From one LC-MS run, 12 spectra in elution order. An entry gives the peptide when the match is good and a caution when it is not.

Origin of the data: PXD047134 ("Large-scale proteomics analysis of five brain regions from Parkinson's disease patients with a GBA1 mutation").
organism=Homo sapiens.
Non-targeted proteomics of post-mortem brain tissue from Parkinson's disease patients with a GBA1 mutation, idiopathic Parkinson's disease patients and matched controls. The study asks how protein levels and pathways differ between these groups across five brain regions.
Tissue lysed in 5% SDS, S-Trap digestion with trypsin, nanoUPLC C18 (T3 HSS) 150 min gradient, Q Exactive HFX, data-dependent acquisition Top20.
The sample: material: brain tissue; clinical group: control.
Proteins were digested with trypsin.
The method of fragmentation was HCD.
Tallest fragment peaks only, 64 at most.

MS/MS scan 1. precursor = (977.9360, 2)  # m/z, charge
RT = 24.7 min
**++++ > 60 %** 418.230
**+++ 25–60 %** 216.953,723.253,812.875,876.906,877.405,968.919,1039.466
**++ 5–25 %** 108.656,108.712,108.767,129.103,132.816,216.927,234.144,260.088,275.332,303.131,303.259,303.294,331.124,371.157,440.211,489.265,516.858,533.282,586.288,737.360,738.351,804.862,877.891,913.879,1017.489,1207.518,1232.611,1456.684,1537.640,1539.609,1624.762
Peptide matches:
#1 SDGAPASDSKPGSSEAAPSSK + a sodium ion in place of a proton (+21.982 Da) (site open): tentative
Labelled peaks: {"418.230": "y4", "812.875": "y17++", "877.405": "y19++ M+1", "968.919": "parent-H2O++", "876.906": "y19++", "723.253": "b8", "1232.611": "y13", "1537.640": "b17", "1017.489": "y11", "1624.762": "y17", "489.265": "y5", "260.088": "b3", "303.131": "a4", "234.144": "y2", "331.124": "b4", "129.103": "y1-H2O"}

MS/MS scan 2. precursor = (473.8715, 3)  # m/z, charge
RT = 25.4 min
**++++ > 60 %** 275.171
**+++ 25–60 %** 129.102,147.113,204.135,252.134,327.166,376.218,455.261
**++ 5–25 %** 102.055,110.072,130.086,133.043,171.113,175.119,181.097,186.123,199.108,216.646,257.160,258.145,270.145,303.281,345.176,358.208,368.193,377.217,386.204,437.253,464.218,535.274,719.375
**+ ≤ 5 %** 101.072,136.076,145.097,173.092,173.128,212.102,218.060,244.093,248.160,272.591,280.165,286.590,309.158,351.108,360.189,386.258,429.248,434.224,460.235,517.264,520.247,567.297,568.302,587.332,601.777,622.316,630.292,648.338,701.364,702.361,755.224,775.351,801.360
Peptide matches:
#1 C(+57.02)GC(+57.02)GHEALTGTEK: fairly confident
Theoretical neutral mass: 1418.5918 Da
Backbone bonds with an ion: 7 of 12
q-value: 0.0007
Source protein: Myelin proteolipid protein (PLP1, P60201)
Protein positions: 33-45
Labelled peaks: {"129.102": "y1-H2O", "147.113": "y1", "130.086": "y1-NH3", "110.072": "Imm-H", "133.043": "a1", "102.055": "Imm-E", "535.274": "y5", "258.145": "y2-H2O", "434.224": "y4", "286.590": "b5++", "702.361": "y7-NH3", "351.108": "b6++", "517.264": "y5-H2O", "630.292": "y12++", "601.777": "y11++", "218.060": "b2"}

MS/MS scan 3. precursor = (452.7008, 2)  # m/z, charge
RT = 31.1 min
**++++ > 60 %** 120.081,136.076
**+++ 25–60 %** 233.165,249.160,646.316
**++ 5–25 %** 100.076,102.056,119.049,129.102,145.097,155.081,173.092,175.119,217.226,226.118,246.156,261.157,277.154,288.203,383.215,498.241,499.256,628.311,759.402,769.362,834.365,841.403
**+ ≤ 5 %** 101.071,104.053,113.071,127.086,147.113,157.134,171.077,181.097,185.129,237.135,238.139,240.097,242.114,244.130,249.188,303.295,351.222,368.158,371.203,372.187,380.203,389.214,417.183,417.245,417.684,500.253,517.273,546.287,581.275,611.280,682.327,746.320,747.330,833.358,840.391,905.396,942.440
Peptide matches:
#1 ASTM(+15.99)DHAR: fairly confident
Theoretical neutral mass: 903.3869 Da
Backbone bonds with an ion: 6 of 7
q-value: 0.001
Source protein: Myelin basic protein (MBP, P02686)
Protein positions: 152-159
Labelled peaks: {"383.215": "y3", "175.119": "y1", "769.362": "y7-CH4SO", "498.241": "y4", "246.156": "y2", "682.327": "y6-CH4SO", "581.275": "y5-CH4SO", "833.358": "y7", "104.053": "Imm-M", "242.114": "b3-H2O", "417.183": "y7++", "746.320": "y6"}

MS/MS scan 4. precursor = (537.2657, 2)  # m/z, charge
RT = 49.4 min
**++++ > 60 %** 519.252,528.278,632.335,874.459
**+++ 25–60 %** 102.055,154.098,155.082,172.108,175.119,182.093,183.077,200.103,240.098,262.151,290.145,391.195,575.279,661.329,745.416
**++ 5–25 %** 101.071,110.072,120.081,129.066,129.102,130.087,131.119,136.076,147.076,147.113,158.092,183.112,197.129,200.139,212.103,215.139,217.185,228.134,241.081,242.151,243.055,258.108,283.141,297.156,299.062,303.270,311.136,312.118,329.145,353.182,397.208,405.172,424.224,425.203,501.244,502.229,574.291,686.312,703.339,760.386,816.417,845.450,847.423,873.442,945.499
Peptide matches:
#1 EQLQGLN(+0.98)DR: confident
Theoretical neutral mass: 1072.5149 Da
Backbone bonds with an ion: 6 of 8
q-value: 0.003
Labelled peaks: {"175.119": "y1", "290.145": "y2", "240.098": "b2-H2O", "575.279": "y5", "102.055": "a1", "258.108": "b2", "405.172": "y3", "816.417": "y7", "703.339": "y6", "101.071": "Imm-Q", "353.182": "b3-H2O", "158.092": "y1-NH3", "686.312": "y6-NH3", "241.081": "b2-NH3"}

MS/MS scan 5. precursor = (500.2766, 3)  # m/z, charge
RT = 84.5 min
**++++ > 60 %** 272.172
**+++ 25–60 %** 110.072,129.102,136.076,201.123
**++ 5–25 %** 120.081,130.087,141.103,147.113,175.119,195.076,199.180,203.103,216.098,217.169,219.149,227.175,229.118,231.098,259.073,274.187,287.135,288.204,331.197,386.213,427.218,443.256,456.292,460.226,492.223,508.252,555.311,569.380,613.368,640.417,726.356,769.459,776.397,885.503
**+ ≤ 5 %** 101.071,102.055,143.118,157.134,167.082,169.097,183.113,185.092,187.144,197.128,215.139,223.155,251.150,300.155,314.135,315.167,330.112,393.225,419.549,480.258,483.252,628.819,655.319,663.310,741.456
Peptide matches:
#1 DLASGAVPTN(+0.98)LKPSK: tentative
Labelled peaks: {"201.123": "a2", "129.102": "y1-H2O", "885.503": "y8", "229.118": "b2", "216.098": "int. ASG", "147.113": "y1", "443.256": "y8++", "287.135": "int. ASGA", "386.213": "y7-NH3++", "130.087": "y1-NH3", "555.311": "int. PTN(+0.98)LK", "331.197": "y3", "427.218": "int. PTN(+0.98)L", "315.167": "int. SGAV", "314.135": "int. PTN(+0.98)", "300.155": "b3"}

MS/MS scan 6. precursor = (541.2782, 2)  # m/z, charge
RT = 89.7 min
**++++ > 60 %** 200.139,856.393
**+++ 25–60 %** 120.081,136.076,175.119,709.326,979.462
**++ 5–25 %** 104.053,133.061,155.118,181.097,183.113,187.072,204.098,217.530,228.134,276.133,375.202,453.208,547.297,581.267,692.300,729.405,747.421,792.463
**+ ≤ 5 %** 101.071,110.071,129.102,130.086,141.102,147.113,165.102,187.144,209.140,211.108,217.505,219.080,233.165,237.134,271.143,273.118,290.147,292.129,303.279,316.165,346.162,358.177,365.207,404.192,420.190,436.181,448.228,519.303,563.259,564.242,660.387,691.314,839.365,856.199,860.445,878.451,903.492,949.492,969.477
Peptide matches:
#1 HVGPGVLSMAN: fairly confident
Theoretical neutral mass: 1080.5386 Da
Backbone bonds with an ion: 7 of 10
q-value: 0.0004
Source protein: Peptidyl-prolyl cis-trans isomerase F, mitochondrial (PPIF, P30405)
Protein positions: 134-144
Labelled peaks: {"133.061": "y1", "104.053": "Imm-M", "547.297": "b6", "729.405": "b8-H2O", "204.098": "y2", "747.421": "b8", "187.072": "y2-NH3", "660.387": "b7", "365.207": "b8-H2O++", "110.071": "Imm-H", "878.451": "b9", "949.492": "b10", "237.134": "b2", "860.445": "b9-H2O", "209.140": "a2", "448.228": "b5", "519.303": "a6"}

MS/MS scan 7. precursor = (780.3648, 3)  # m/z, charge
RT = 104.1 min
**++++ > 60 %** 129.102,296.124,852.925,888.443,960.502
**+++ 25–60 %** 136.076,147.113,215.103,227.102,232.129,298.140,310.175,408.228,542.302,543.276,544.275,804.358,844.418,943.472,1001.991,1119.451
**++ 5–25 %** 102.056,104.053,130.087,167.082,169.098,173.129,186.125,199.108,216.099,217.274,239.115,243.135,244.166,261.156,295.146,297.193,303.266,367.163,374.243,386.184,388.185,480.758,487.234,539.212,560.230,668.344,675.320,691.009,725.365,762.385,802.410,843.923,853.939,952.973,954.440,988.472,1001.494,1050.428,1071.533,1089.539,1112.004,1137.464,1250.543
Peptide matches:
#1 SGKDGVMEMN(+0.98)SIEPAKETTTNV: fairly confident
Theoretical neutral mass: 2338.0668 Da
Backbone bonds with an ion: 9 of 21
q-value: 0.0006
Source protein: Solute carrier family 2, facilitated glucose transporter member 3 (SLC2A3, P11169)
Protein positions: 475-496
Labelled peaks: {"960.502": "y9", "232.129": "y2", "298.140": "int. EPA", "215.103": "y2-NH3", "804.358": "b8", "544.275": "b6", "1119.451": "b11-H2O", "943.472": "y9-NH3", "1137.464": "b11", "104.053": "Imm-M", "1089.539": "y10", "675.320": "b7", "1071.533": "y10-H2O", "1050.428": "b10", "560.230": "b11-H2O++", "388.185": "b4", "102.056": "Imm-E", "1250.543": "b12", "480.758": "y9++", "297.193": "int. PAK"}

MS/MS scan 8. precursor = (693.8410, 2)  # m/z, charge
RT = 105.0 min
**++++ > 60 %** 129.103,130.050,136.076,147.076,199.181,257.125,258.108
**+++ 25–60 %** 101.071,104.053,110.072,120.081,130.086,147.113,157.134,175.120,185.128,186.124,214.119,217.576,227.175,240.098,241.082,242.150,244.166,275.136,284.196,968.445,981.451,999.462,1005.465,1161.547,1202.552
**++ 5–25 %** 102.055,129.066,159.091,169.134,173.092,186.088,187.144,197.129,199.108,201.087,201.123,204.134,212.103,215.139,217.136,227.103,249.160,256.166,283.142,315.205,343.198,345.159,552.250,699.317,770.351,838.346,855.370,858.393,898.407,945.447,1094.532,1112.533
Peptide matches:
#1 KYEMFAQTLQQ: confident
Theoretical neutral mass: 1385.6649 Da
Backbone bonds with an ion: 7 of 10
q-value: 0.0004
Source protein: Transitional endoplasmic reticulum ATPase (VCP, P55072)
Protein positions: 754-764
Labelled peaks: {"257.125": "y2-H2O", "147.076": "y1", "258.108": "y2-NH3", "136.076": "Imm-Y", "130.050": "y1-NH3", "120.081": "Imm-F", "101.071": "Imm-Q", "275.136": "y2", "981.451": "b8-H2O", "104.053": "Imm-M", "999.462": "b8", "898.407": "b7", "1112.533": "b9", "699.317": "b5", "770.351": "b6", "102.055": "Imm-E", "129.066": "y1-H2O", "552.250": "b4", "343.198": "int. QTL", "1094.532": "b9-H2O"}

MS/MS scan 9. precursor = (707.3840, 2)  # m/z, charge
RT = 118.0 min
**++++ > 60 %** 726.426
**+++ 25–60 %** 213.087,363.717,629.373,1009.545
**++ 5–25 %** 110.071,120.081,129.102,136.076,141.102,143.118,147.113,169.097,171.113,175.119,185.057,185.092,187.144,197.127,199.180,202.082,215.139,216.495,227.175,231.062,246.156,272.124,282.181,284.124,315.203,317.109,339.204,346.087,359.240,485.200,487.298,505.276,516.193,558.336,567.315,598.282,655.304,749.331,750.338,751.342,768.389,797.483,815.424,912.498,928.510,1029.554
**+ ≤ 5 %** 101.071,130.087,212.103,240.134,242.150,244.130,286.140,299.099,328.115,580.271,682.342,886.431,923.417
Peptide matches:
#1 DGVLTLANN(+0.98)VTPAK: tentative
#2 DGVLTLAN(+0.98)NVTPAK: tentative
Source protein: Microtubule-associated protein 4 (MAP4, P27816)
Protein positions: 561-574
Labelled peaks under the best match: {"272.124": "b3", "147.113": "y1", "315.203": "y3", "1029.554": "y10", "129.102": "y1-H2O", "815.424": "y8", "928.510": "y9", "130.087": "y1-NH3", "244.130": "a3"}

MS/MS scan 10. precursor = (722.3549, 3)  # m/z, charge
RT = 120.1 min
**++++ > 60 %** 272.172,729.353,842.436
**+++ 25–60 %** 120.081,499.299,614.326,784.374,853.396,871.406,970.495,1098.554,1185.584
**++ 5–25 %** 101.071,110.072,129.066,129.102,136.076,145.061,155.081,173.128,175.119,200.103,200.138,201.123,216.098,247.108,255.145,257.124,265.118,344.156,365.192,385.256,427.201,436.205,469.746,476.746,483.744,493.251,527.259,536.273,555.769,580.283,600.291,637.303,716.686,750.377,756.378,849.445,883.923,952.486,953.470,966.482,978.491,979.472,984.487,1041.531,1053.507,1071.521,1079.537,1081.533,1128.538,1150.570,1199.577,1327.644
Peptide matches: no reliable match

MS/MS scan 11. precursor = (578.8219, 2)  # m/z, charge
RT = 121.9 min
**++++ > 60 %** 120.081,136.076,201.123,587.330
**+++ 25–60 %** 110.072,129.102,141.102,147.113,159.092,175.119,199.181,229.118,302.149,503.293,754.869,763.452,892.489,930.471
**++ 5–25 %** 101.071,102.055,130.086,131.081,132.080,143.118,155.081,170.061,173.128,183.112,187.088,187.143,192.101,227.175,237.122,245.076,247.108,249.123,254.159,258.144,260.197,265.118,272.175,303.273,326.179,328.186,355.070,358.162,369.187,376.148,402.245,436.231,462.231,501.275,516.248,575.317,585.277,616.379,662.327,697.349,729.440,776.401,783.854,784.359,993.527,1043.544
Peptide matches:
#1 ILDEVPFPAR: tentative
Labelled peaks: {"120.081": "Imm-F", "587.330": "y5", "175.119": "y1", "199.181": "a2", "930.471": "y8", "102.055": "Imm-E", "227.175": "b2", "358.162": "int. LDE", "326.179": "y3-NH3", "1043.544": "y9"}

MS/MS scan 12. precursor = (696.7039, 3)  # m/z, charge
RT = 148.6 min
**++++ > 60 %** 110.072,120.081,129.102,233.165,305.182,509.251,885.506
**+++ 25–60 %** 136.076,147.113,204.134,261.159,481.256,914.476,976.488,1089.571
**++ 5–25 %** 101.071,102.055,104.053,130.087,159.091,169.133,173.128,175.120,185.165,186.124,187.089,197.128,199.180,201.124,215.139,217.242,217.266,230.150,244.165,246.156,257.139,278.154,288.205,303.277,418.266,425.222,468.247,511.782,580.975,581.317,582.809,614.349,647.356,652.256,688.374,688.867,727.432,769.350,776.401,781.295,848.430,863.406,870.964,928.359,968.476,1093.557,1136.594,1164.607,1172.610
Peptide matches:
#1 FISPTGHSLRPLDLEFMK: fairly confident
Theoretical neutral mass: 2087.0874 Da
Backbone bonds with an ion: 5 of 17
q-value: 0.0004
Source protein: Neuronal-specific septin-3 (SEPTIN3, Q9UH03)
Protein positions: 177-194
Labelled peaks: {"120.081": "Imm-F", "129.102": "y1-H2O", "110.072": "Imm-H", "233.165": "a2", "914.476": "y16++", "147.113": "y1", "261.159": "b2", "870.964": "y15++", "130.087": "y1-NH3", "104.053": "Imm-M", "278.154": "y2", "425.222": "y3", "102.055": "Imm-E", "580.975": "y15+++"}